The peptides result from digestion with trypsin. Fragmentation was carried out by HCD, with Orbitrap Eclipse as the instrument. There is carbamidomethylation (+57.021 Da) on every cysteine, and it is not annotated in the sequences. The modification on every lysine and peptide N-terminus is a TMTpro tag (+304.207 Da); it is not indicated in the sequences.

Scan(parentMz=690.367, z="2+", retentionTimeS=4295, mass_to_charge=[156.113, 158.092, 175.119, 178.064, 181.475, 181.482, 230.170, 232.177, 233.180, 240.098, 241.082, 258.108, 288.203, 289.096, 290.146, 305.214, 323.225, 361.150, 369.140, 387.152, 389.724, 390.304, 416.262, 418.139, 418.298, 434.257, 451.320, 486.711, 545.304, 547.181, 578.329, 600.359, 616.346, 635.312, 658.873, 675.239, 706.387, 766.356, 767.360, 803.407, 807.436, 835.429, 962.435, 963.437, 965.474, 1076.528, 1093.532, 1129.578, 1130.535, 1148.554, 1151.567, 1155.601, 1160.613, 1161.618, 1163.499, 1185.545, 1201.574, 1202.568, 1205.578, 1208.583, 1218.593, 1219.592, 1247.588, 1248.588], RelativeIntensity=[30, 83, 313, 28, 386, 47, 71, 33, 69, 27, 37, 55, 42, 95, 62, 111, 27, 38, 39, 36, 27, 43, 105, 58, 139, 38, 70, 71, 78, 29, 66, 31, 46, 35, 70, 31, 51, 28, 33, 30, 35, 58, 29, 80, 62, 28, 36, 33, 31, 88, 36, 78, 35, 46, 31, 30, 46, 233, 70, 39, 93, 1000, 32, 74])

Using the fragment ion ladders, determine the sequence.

The precursor at m/z 690.367 with charge 2+ has a neutral mass of 1378.719 Da.

y series (read from the C-terminus; start 19.018, water plus a proton):
y1 175.119: +156.101 = R
y2 288.203: +113.084 = L/I
y3 416.262: +128.059 = Q
y4 545.304: +129.042 = E
y? 962.435: +417.131 = a stretch that the mass alone does not identify
Delta (MH+ - last y): 417.29 = L/I with the terminal +304.21

Take a proton (1.007) as the start and read the b series from the N-terminus:
b1 418.298: +417.291 = L/I with the terminal +304.21
b2 578.329: +160.031 = C(+57.02)
b3 706.387: +128.058 = Q
b4 835.429: +129.042 = E

The matched sequence, LCQEEQLR, has a theoretical mass of 1378.720 Da. The mass differences alone cannot distinguish L from I.

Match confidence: near certain
Peak labels: 158.092 [y1-17], 175.119 [y1], 288.203 [y2], 305.214 [cleaved tag], 369.140 [int. QEE-18], 387.152 [int. QEE], 390.304 [a1], 416.262 [y3], 418.139 [int. CQE], 418.298 [b1], 545.304 [y4], 547.181 [int. CQEE], 578.329 [b2], 706.387 [b3], 807.436 [a4], 835.429 [b4], 962.435 [y7]